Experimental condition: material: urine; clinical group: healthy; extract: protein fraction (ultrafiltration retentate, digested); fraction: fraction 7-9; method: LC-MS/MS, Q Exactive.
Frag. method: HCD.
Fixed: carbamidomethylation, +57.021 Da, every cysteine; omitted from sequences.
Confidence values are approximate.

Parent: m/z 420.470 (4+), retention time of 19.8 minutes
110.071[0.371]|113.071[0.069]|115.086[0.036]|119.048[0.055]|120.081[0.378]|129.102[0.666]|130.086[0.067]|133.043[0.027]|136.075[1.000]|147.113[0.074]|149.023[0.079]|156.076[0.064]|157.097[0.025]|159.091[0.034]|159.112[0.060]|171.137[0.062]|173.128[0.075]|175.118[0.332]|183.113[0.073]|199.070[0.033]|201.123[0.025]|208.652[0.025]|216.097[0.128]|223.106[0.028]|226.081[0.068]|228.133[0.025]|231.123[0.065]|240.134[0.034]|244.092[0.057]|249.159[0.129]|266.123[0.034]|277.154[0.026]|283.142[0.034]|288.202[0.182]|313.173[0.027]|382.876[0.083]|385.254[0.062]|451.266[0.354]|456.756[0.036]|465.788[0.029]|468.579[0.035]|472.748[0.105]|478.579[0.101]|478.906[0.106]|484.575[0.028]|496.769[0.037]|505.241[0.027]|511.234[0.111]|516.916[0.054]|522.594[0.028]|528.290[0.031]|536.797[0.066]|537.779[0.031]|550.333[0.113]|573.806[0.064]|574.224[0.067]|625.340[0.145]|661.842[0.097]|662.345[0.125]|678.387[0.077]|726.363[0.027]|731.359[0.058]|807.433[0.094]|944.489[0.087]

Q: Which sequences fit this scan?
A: LNESYKHEQVYIR
Reliability: very strong
Alternatives: nothing close

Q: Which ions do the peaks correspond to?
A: {"110.071": "imm. H", "136.075": "imm. Y", "175.118": "y1", "216.097": "internal NE-CO", "226.081": "internal NE-H2O", "228.133": "b2", "244.092": "internal NE", "249.159": "internal YI-CO", "277.154": "internal YI", "288.202": "y2", "451.266": "y3", "472.748": "y7++", "484.575": "y11+++", "522.594": "y12+++", "528.290": "y8-NH3++", "536.797": "y8++", "550.333": "y4", "661.842": "y10++", "662.345": "y10++ iso1", "678.387": "y5", "726.363": "y11++", "807.433": "y6", "944.489": "y7"}

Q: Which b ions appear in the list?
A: b2.

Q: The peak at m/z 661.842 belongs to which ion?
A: m/z 661.842 is identified as y10++, representing the last 10 residues (SYKHEQVYIR), charge 2+.

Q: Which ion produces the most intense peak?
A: mz=136.075; ion=imm. Y; description=the immonium ion of tyrosine